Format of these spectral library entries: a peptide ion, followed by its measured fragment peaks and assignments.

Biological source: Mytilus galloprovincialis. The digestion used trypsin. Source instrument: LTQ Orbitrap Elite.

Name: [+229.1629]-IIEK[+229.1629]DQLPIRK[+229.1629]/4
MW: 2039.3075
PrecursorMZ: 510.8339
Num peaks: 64
110.07 91
120.08 136
136.08 47
175.12 93
183.15 29
188.16 44
230.17 565 cleaved tag
248.18 47
253.24 627
255.25 52
257.26 809
259.26 59
259.27 999
305.16 30
313.24 37
315.18 30
315.26 93 a1
330.27 26
343.25 120 b1
351.31 25
376.28 142 y1
388.24 40
456.34 44 b2
473.33 43
491.28 27
515.35 74 y2-NH3
551.30 138
585.38 34 b3
586.41 24
619.36 23
628.34 41
628.43 48 y3-NH3
649.91 23 b7++
670.37 27
688.43 28
698.37 73
725.49 241 y4-NH3
742.52 54 y4
790.39 27
826.52 42
861.43 38
862.43 240
862.53 127
865.44 56
865.54 36
900.54 74
902.55 30
983.65 98 y6
1019.55 157
1020.64 60
1028.59 32
1057.66 120 b5
1141.67 33
1185.73 76 b6
1270.81 25
1427.86 26
1525.93 64
1568.91 31
1571.92 31
1575.94 25
1727.07 139
1731.05 53
1733.08 39
1884.18 72
Reliability: 99%

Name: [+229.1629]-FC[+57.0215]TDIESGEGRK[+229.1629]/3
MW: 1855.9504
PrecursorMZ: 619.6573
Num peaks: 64
102.05 80 E immonium
110.07 74
120.08 109 F immonium
133.04 65 C(cam) immonium
175.12 79
188.16 64
230.17 723 cleaved tag
253.24 723
257.25 837
259.26 79
261.27 999
349.30 44
376.28 192 y1
377.11 60 int. C[+57.0215]TD
377.24 74 b1
429.33 40
472.94 44
537.27 84 b2
569.89 41
572.37 105 y3-NH3
583.87 39
589.40 66 y3
638.31 45 b3
747.36 53
753.34 653 b4
758.43 95 y5-NH3
774.06 42
793.72 43
819.76 56
831.42 88
845.46 77 y6-NH3
850.42 90
862.49 64 y6
866.26 42
866.43 185 b5
866.64 41
929.50 41
930.49 53
947.49 99
974.51 63 y7-NH3
991.53 132 y7
995.47 89 b6
1081.04 54
1088.18 44
1125.85 49
1126.65 42
1165.76 51
1185.38 45
1187.20 49
1216.85 45
1236.46 49
1320.68 113 y10
1325.61 46
1342.58 57
1369.69 59
1375.02 51
1480.73 74 y11
1499.29 59
1537.15 50
1540.71 70
1542.69 253
1544.69 234
1546.73 124
1557.57 56
Reliability: 99%